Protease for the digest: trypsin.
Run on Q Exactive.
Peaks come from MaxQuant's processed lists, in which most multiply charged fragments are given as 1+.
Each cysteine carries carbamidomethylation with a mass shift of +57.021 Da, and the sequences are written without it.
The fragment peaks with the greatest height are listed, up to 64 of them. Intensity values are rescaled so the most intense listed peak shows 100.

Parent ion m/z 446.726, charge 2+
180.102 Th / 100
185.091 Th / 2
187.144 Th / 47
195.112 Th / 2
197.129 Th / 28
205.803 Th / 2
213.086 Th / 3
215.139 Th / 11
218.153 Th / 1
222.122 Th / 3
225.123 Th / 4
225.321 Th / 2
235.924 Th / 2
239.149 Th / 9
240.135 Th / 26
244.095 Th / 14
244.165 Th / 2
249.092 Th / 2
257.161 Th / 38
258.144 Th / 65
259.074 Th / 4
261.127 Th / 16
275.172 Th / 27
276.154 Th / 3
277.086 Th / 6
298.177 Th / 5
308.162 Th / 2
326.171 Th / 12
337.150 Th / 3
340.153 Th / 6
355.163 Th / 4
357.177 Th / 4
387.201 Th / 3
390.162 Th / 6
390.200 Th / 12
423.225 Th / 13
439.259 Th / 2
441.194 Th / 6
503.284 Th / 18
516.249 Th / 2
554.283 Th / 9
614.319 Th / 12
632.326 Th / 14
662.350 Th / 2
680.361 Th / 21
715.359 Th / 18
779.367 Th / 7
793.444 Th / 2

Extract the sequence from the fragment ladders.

The precursor's neutral mass is 891.437 Da, given m/z 446.726 and charge 2+.

y series (read from the C-terminus; start 19.018, water plus a proton):
y2 275.172: +256.154 = a gap consistent with K + Q
y3 390.200: +115.028 = D
y4 503.284: +113.084 = L/I
y5 632.326: +129.042 = E
y6 779.367: +147.041 = M(+15.99)
Remaining mass between the last y ion and MH+: 113.08 = L/I

These singly charged ions give only part of the sequence: LM(+15.99)ELD<gap 256.154>. L is written for L/I.

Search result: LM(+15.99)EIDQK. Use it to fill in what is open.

QK accounts for the 256.154 gap (calc. 256.154).
Calculated mass 891.437 Da; observed 891.437 Da.

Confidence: almost certain, 99%
Labelled peaks: 258.144 y2-NH3, 257.161 y2-H2O, 197.129 b2-CH4SO, 275.172 y2, 715.359 y6-CH4SO, 503.284 y4, 261.127 b2, 632.326 y5, 326.171 b3-CH4SO, 614.319 y5-H2O, 390.200 y3, 554.283 b5-CH4SO, 779.367 y6, 357.177 internal IDQ, 439.259 b4-CH4SO